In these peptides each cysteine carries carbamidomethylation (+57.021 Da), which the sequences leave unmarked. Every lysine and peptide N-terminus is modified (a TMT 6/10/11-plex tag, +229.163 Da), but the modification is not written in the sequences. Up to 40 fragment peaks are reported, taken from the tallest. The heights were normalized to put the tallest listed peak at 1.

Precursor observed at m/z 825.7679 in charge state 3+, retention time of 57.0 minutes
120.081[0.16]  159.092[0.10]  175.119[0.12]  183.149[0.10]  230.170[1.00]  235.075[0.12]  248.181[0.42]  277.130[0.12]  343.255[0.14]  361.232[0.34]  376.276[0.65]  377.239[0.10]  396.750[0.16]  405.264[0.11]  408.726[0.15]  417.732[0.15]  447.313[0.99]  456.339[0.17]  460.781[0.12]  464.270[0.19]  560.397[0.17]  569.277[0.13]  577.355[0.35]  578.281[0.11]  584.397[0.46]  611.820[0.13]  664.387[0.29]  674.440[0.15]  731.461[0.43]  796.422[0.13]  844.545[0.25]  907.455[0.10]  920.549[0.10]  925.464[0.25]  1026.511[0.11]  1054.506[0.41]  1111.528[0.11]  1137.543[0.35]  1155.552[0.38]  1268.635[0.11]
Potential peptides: {"FSLSCTETLM(ox)SELGNIAK": 0.99}
Formula: C101[13C]8H181N23[15N]2O35S2
Bond coverage: 14 of 17
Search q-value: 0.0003
Residues whose order the peaks leave open: C5-T6, M10-E12
Assigned peaks: [(120.081, "imm F"), (230.170, "intact tag"), (235.075, "int M(ox)S"), (376.276, "y1"), (377.239, "b1"), (447.313, "y2"), (464.270, "b2"), (560.397, "y3"), (577.355, "b3"), (664.387, "b4"), (674.440, "y4"), (731.461, "y5"), (844.545, "y6"), (907.455, "b6-H2O"), (925.464, "b6"), (1026.511, "a7"), (1054.506, "b7"), (1137.543, "b8-H2O"), (1155.552, "b8"), (1268.635, "b9")]

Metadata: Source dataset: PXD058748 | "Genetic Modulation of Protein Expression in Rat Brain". Sample: Rattus norvegicus. Cleaved with trypsin. The fragmentation method was HCD, and the measurements were made on Orbitrap Fusion.